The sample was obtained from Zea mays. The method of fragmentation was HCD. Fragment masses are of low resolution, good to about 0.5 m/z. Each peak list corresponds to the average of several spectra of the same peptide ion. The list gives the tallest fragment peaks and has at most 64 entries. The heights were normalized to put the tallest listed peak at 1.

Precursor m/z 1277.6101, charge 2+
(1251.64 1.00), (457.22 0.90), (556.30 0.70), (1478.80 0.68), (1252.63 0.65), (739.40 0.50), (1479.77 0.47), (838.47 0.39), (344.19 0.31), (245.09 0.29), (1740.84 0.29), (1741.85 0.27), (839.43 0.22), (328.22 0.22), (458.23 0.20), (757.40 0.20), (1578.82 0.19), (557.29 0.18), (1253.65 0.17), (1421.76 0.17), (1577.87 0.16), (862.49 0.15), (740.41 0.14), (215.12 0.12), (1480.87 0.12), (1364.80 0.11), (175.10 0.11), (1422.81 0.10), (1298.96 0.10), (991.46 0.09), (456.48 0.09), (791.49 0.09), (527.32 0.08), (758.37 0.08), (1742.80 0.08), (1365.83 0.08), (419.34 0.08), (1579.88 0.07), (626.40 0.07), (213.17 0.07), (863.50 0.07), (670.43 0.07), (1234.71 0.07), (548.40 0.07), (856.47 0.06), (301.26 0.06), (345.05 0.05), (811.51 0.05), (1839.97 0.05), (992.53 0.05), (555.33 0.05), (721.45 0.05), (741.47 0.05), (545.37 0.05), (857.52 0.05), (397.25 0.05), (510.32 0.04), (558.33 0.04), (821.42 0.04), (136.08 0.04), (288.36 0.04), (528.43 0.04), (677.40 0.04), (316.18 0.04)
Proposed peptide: AVDEVNSVYVGGLPYEANEEMLR (high, 99%)
Mods: none
Matched intensity: 46%
Backbone bonds with an ion: 15 of 22
Order taken from the database: A1-S7, P14-Y15
Ions assigned:
(1251.64 1.00) <y10>, (457.22 0.90) <?>, (556.30 0.70) <?>, (1478.80 0.68) <y13>, (1252.63 0.65) <y10 iso1>, (739.40 0.50) <?>, (1479.77 0.47) <y13 iso1>, (838.47 0.39) <?>, (344.19 0.31) <?>, (245.09 0.29) <?>, (1740.84 0.29) <y15>, (1741.85 0.27) <y15 iso1>, (839.43 0.22) <?>, (328.22 0.22) <?>, (458.23 0.20) <?>, (757.40 0.20) <?>, (1578.82 0.19) <y14 iso1>, (557.29 0.18) <?>, (1253.65 0.17) <?>, (1421.76 0.17) <y12>, (1577.87 0.16) <y14>, (862.49 0.15) <y7>, (740.41 0.14) <?>, (215.12 0.12) <?>, (1480.87 0.12) <?>, (1364.80 0.11) <y11>, (175.10 0.11) <y1>, (1422.81 0.10) <y12 iso1>, (1298.96 0.10) <?>, (991.46 0.09) <y8>, (456.48 0.09) <?>, (791.49 0.09) <y6>, (527.32 0.08) <?>, (758.37 0.08) <?>, (1742.80 0.08) <?>, (1365.83 0.08) <y11 iso1>, (419.34 0.08) <y3>, (1579.88 0.07) <?>, (626.40 0.07) <?>, (213.17 0.07) <?>, (863.50 0.07) <y7 iso1>, (670.43 0.07) <?>, (1234.71 0.07) <y10-NH3>, (548.40 0.07) <y4>, (856.47 0.06) <?>, (301.26 0.06) <?>, (345.05 0.05) <?>, (811.51 0.05) <?>, (1839.97 0.05) <y16>, (992.53 0.05) <y8 iso1>, (555.33 0.05) <?>, (721.45 0.05) <?>, (741.47 0.05) <?>, (545.37 0.05) <?>, (857.52 0.05) <?>, (397.25 0.05) <b4-H2O>, (510.32 0.04) <?>, (558.33 0.04) <?>, (821.42 0.04) <?>, (136.08 0.04) <imm Y>, (288.36 0.04) <y2>, (528.43 0.04) <?>, (677.40 0.04) <y5>, (316.18 0.04) <?>